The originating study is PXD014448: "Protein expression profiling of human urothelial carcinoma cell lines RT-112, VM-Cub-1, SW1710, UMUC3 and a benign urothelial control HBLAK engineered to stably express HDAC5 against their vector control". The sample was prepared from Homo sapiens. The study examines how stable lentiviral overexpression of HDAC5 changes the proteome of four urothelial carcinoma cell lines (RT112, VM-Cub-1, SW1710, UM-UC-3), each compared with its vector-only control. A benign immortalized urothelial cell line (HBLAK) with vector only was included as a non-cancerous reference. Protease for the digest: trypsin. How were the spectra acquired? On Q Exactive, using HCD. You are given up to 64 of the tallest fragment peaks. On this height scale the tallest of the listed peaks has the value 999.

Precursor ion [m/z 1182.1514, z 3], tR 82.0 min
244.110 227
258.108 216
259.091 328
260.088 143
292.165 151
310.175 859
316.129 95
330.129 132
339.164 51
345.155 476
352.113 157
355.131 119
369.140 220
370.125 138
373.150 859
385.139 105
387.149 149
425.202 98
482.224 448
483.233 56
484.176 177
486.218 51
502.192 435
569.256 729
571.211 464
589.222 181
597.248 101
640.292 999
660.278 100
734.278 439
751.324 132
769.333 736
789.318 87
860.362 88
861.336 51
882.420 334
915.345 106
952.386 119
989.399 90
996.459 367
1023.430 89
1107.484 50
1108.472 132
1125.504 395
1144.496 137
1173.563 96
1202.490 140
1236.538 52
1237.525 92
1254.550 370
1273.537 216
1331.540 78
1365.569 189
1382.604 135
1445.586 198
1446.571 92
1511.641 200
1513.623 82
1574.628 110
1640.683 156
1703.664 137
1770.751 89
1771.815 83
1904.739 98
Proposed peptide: SGWESYYK(carb)TEGDEEAEEEQEENLEASGDYK, probability 0.20; else (carb)-SGWESYYKTEGDEEAEEEQEENLEASGDYK, probability 0.10
Positional isomers that this scan does not fully resolve.
Measured neutral mass: 3543.432 Da
Marked peaks for the leading candidate: int. EQ at 258.11, int. EE at 259.09, int. SGD at 260.09, y2-H2O at 292.17, y2 at 310.18, int. WE at 316.13, int. EEA at 330.13, int. EEQ-H2O at 369.14, int. GWE at 373.15, int. EEQ at 387.15, y3 at 425.20, y4 at 482.22, int. EENL at 486.22, y5 at 569.26, y6 at 640.29, y7-H2O at 751.32, y7 at 769.33, y8 at 882.42, y9 at 996.46, y10-H2O at 1107.48, y10-NH3 at 1108.47, y10 at 1125.50, y11-H2O at 1236.54, y11-NH3 at 1237.53, y11 at 1254.55, b11 at 1331.54, y12-NH3 at 1365.57, y12 at 1382.60, b12 at 1446.57, y13 at 1511.64, y14 at 1640.68, b16 at 1904.74